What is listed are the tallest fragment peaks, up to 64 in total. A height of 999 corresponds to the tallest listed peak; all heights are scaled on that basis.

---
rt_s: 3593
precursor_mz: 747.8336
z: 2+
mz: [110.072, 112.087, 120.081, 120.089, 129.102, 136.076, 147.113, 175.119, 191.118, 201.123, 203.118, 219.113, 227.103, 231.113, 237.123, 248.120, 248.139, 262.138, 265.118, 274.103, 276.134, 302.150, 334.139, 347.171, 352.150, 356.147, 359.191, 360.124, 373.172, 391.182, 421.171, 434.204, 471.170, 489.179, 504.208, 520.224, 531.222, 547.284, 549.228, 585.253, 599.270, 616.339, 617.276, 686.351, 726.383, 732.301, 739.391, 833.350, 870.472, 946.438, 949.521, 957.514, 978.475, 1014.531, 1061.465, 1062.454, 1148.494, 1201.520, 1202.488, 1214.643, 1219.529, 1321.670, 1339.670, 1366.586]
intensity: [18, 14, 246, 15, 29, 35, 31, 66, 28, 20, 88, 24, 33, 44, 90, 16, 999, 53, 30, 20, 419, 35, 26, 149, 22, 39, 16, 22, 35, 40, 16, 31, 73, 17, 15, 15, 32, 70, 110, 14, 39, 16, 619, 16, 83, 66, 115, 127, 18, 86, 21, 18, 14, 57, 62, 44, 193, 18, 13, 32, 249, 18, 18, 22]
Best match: [+57.0215]-AFASDITDPEEDK, 85%
Molecular formula: C63H95N15O27; Explained intensity: 77%; Cleavages seen: 12 of 12; Protein: S-arrestin (Sag, P20443); Residues: 152-164; Precursor neutral mass: 1493.653 Da
Identified fragments:
  120.081 imm F
  129.102 y1-H2O
  147.113 y1
  191.118 int FA-CO
  219.113 int FA
  227.103 int PE
  248.139 a2
  262.138 y2
  274.103 int ASD
  276.134 b2
  347.171 b3
  356.147 int PEE
  373.172 y3-H2O
  391.182 y3
  421.171 int FASD
  434.204 b4
  471.170 int DPEE
  520.224 y4
  531.222 b5-H2O
  549.228 b5
  599.270 y5-H2O
  617.276 y5
  732.301 y6
  833.350 y7
  946.438 y8
  1061.465 y9
  1148.494 y10
  1201.520 y11-H2O
  1219.529 y11
  1366.586 y12

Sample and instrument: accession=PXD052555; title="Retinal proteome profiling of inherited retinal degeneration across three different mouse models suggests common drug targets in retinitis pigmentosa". Taxonomy: Mus musculus. Conditions of this sample: material: retina; genotype: wild type; health: healthy; time: postnatal day 38; setting: dark rearing to postnatal day 28, then cyclic light rearing for 9 days; sex: male. Digestion was done with trypsin. The mass spectrometer used was Q Exactive, with HCD as the fragmentation method.